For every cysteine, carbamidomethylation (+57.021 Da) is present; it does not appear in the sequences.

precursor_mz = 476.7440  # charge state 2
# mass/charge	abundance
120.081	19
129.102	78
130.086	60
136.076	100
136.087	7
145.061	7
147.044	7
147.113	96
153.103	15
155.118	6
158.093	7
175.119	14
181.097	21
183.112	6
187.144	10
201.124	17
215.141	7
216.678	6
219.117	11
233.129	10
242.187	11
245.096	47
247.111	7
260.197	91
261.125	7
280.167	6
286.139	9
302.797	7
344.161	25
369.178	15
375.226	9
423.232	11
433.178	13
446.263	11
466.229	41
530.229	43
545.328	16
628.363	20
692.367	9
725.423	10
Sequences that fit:
- YPM(+15.99)VADIK [0.99]
Matched intensity: 73%
Bonds covered: 6 of 7
Protein: Thioredoxin peroxidase (ahpC, B4EU10)
Position in protein: 100-107
Taxon: Proteus mirabilis
Order not shown by the fragments: Y1-P2
Matched peaks: 129.102 y1-H2O, 130.086 y1-NH3, 136.076 immonium Y, 147.113 y1, 219.117 internal M(+15.99)V-CO, 233.129 a2, 242.187 y2-H2O, 245.096 internal PM(+15.99), 247.111 internal M(+15.99)V, 260.197 y2, 261.125 b2, 286.139 internal VAD, 344.161 b3-CH4SO, 375.226 y3, 433.178 internal M(+15.99)VAD, 446.263 y4, 530.229 internal PM(+15.99)VAD, 545.328 y5, 692.367 y6, 725.423 y7-CH4SO

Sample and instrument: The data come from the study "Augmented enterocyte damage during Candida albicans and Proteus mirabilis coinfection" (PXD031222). The study's record names Candida albicans and Proteus mirabilis HI4320. Digestion enzyme: trypsin. Instrument: Q Exactive HF.